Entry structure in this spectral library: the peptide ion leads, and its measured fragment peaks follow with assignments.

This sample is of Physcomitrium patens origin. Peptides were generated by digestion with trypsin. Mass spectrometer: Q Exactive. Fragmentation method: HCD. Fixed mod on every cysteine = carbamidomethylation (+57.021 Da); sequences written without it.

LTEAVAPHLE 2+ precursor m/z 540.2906
112.276 10
120.081 55
121.078 100
129.103 19
131.096 11
134.045 10
136.075 20
137.072 13
142.123 13
152.107 11
171.112 13
173.128 13
182.155 11
187.144 33 a2
193.112 16
197.129 29 b2-H2O
215.138 25 b2
235.118 19
244.189 11
282.144 13
299.491 10
320.173 17
321.173 19
345.952 11
363.519 10
398.200 23 y3
495.253 44 y4
559.224 14
566.295 13 y5
572.348 12
653.037 12
665.358 15 y6
736.398 15 y7
805.603 12
865.444 13 y8
Posterior probability: 99%

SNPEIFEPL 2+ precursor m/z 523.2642
102.055 2 imm(E)
115.050 1
120.081 9 imm(F)
132.102 3 y1
157.061 2
174.087 2 a2
181.097 1
183.148 1
185.056 1 b2-NH3
199.108 2
202.082 5 b2
209.092 1
217.133 1
227.102 12
229.131 2
229.154 44 y2
233.164 10
251.121 1
261.160 3
263.139 100
277.117 1
312.189 1
340.185 8 y3-H2O
376.222 1
400.184 1 a4
411.151 3 b4-NH3
428.177 2 b4
487.256 2 y4-H2O
497.359 1
506.222 1
541.263 1 b5
588.302 1
616.298 4 internal-PEIFE
670.321 1 b6-H2O
671.309 1 b6-NH3
Posterior probability: 99%